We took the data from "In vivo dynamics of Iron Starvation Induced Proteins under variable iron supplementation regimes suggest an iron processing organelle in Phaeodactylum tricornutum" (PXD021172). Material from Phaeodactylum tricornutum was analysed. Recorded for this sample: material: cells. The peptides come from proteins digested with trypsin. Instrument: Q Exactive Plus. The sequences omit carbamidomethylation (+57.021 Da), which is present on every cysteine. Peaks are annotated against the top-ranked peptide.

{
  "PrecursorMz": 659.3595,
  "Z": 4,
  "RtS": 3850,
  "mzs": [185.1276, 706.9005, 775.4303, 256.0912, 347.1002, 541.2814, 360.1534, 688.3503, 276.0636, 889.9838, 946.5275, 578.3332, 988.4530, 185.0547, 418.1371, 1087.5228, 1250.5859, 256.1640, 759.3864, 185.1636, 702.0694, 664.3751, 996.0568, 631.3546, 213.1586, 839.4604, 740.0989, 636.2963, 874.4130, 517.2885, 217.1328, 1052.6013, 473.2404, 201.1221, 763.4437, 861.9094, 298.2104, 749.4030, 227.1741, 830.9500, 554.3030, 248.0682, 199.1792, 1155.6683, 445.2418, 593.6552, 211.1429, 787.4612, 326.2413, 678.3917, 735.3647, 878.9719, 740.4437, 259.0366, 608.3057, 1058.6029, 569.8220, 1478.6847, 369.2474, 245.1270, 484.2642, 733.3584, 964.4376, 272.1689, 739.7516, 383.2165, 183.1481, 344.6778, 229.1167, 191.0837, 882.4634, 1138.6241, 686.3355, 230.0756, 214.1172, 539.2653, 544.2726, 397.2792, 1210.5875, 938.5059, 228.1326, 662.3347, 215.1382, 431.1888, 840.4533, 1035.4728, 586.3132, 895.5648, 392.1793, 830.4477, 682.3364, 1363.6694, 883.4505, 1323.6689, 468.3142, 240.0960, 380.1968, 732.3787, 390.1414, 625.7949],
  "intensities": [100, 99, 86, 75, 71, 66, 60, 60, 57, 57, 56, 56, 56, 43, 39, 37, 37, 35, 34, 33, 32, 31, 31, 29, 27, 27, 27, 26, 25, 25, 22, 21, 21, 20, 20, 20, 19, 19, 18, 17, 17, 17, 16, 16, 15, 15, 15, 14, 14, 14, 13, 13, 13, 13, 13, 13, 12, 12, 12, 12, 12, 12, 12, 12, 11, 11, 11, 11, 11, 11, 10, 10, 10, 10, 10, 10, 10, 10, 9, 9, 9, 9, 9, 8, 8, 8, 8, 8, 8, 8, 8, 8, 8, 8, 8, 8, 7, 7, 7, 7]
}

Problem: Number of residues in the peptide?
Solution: Residue count: 24.

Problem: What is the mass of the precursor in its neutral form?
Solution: The m/z less the proton mass (1.00728), all multiplied by 4, is 2633.409 Da.

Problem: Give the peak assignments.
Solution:
248.07  a2
272.17  y2
276.06  b2
298.21  int AIL
326.24  int ILV
347.10  b3
369.25  int AAIL
390.14  a4
397.28  int AILV
418.14  b4
517.29  y14+++
569.82  y10-NH3++
578.33  y10++
593.66  y16+++
631.35  y17+++
664.38  y18+++
678.39  y12++
702.07  y19+++
706.90  y13++
732.38  y6-NH3
749.40  y6
763.44  y21+++
775.43  y14++
830.95  y15-NH3++
839.46  y15++
889.98  y16++
946.53  y17++
996.06  y18++
1052.60  y19++
1058.60  y9
1138.62  y10-NH3
1155.67  y10

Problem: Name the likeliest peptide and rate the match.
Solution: DCAAILVLTQHGSLPPLVSAYRPR, 0.99
Another precursor seems to contribute: LAAPFDLYVNDAFGTAHR, charge 3, m/z 660.00; its peaks: b2 185.13, b3 256.16, y3 383.22, y4 484.26, y5 541.28, y6 688.35, y7 759.39, y8 874.41, y9 988.45, y10 1087.52, y11 1250.59, y12 1363.67